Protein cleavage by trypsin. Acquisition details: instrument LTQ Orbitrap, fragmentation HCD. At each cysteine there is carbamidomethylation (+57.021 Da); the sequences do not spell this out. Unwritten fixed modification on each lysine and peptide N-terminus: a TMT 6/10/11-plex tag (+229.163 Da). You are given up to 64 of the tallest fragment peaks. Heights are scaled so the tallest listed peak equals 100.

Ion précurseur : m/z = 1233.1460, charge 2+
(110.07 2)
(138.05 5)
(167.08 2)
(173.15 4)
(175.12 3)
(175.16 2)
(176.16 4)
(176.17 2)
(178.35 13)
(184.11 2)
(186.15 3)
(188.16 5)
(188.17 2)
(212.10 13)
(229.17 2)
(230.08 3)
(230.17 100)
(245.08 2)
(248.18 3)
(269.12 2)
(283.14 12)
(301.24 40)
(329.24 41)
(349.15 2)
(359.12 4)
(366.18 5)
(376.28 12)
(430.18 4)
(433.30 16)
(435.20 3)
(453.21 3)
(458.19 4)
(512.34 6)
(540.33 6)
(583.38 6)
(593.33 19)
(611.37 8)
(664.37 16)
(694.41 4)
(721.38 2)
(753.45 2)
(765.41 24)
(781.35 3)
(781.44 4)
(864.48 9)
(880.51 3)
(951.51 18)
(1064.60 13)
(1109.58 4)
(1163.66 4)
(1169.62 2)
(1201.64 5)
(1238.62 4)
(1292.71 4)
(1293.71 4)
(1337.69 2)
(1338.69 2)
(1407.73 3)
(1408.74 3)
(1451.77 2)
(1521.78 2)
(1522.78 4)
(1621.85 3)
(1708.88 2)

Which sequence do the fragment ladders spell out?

The precursor has m/z 1233.1460 and charge 2+, which gives a neutral mass of 2464.277 Da.

Start at 19.018 (water plus a proton) and follow the y series from the C-terminus:
y1 376.28: +357.26 = K(+229.16)
y2 433.30: +57.02 = G
y3 593.33: +160.03 = C(+57.02)
y4 664.37: +71.04 = A
y5 765.41: +101.04 = T
y6 864.48: +99.07 = V
y7 951.51: +87.03 = S
y8 1064.60: +113.09 = L/I
y9 1163.66: +99.06 = V
y10 1292.71: +129.05 = E
y11 1407.73: +115.02 = D
y12 1521.78: +114.05 = N
From the last y ion up to MH+: 943.50 = unidentified residues

For the b series, read from the N-terminus and start from a proton (1.007):
b1 329.24: +328.23 = V with the terminal +229.16
b3 540.33: +211.09 = a gap that could be N + P
b4 611.37: +71.04 = A

The complement of y 1521.78 lies 333.14 from b 611.37: a gap that could be F + W

Sequence with mass gaps: V[211.09 Da]A[333.14 Da]NDEVLSVTACGK. L stands for leucine or isoleucine, which have the same mass.

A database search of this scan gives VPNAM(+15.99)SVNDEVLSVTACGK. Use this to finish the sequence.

211.09 Da is PN, whose residues add up to 211.096.
333.14 Da is M(+15.99)SV, whose residues add up to 333.136.
Its calculated mass is 2464.271 Da, and the precursor gives 2464.277.

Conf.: 99%
Peak annotations:
ion	m/z
int PN-CO	184.11
int PN	212.10
int ND	230.08
intact tag	230.17
int DE	245.08
int PNA	283.14
a1	301.24
b1	329.24
int NDE	359.12
y1	376.28
int PNAM(+15.99)	430.18
y2	433.30
int VNDE	458.19
a3	512.34
b3	540.33
a4	583.38
y3	593.33
b4	611.37
y4	664.37
b5-CH4SO	694.41
y5	765.41
b6-CH4SO	781.44
y6	864.48
b7-CH4SO	880.51
y7	951.51
y8	1064.60
b9-CH4SO	1109.58
y9	1163.66
b10-CH4SO	1238.62
y10	1292.71
y10+i	1293.71
b11-CH4SO	1337.69
b11-CH4SO+i	1338.69
y11	1407.73
y11+i	1408.74
y12	1521.78